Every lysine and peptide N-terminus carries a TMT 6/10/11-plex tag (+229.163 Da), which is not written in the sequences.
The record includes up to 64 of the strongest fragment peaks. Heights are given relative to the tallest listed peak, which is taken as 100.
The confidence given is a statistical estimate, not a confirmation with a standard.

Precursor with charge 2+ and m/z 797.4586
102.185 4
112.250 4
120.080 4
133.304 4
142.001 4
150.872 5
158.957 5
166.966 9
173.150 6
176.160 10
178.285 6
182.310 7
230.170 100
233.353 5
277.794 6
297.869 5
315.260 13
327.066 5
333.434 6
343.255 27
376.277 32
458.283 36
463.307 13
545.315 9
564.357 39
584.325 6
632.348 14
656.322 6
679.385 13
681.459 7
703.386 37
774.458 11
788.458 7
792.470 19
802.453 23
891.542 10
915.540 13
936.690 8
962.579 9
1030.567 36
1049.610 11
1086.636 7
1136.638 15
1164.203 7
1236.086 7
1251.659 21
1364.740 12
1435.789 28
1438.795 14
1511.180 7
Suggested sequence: LDSSAVLDTSK
Reliability: 99%
Error: -0.0 ppm; Explained intensity: 71%; Backbone bonds with an ion: 10 of 10; Species: Canis lupus; Stretches of unproven order: none
Peak identities: 230.17 = tag ion, 315.26 = a1, 343.26 = b1, 376.28 = y1, 458.28 = b2, 463.31 = y2, 545.32 = b3, 564.36 = y3, 632.35 = b4, 679.39 = y4, 703.39 = b5, 774.46 = y5-H2O, 788.46 = parent-H2O++, 792.47 = y5, 802.45 = b6, 891.54 = y6, 915.54 = b7, 962.58 = y7, 1030.57 = b8, 1049.61 = y8, 1136.64 = y9, 1251.66 = y10

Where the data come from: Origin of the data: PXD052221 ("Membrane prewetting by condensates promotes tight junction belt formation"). The sample was sourced from Canis lupus familiaris. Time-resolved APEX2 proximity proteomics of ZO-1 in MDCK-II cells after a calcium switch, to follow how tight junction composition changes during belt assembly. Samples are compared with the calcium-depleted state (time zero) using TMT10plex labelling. Recorded for this sample: strain: MDCK-II. Protease used: trypsin. Run on Orbitrap Fusion Lumos.